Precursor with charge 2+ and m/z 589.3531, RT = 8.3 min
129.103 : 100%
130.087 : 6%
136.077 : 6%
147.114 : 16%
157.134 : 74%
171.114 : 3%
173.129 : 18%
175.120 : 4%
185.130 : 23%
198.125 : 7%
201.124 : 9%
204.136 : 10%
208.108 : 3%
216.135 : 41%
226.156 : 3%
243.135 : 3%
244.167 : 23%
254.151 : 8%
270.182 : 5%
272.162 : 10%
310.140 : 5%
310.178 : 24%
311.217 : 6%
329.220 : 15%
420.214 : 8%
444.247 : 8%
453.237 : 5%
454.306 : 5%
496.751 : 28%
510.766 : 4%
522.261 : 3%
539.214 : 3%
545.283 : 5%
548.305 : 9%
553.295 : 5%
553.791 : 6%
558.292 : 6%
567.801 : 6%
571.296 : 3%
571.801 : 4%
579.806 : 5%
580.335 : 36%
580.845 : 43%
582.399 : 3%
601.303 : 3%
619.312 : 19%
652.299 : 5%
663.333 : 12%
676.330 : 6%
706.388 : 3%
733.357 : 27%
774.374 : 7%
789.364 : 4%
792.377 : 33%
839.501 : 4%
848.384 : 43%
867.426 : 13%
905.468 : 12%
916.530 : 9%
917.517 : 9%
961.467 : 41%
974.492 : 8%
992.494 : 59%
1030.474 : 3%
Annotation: y1 = 147.11, y2 = 244.17, y4 = 454.31, y5 = 582.40, y7 = 839.50, y1-H2O = 129.10, y1-NH3 = 130.09, y2-H2O = 226.16, b2-H2O = 208.11, b6-H2O = 706.39, b8-H2O = 916.53, b8-NH3 = 917.52, a2 = 198.13, precursor-NH3^2 = 580.85
Possible identities: {"QPLEQKPLPK": "80%"}
Neutral mass: 1176.692 Da

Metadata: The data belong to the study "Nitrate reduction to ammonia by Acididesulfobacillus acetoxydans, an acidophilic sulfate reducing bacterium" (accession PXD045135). Sample origin: Acididesulfobacillus acetoxydans. Experimental condition: strain: DSM 29876; material: cells; medium: anoxic basal medium with glycerol and yeast extract; time: mid-exponential phase; treatment: sulfate as electron acceptor (20 mM sulfate). Proteolysis: trypsin. Data were collected with HCD fragmentation on Orbitrap Exploris 480.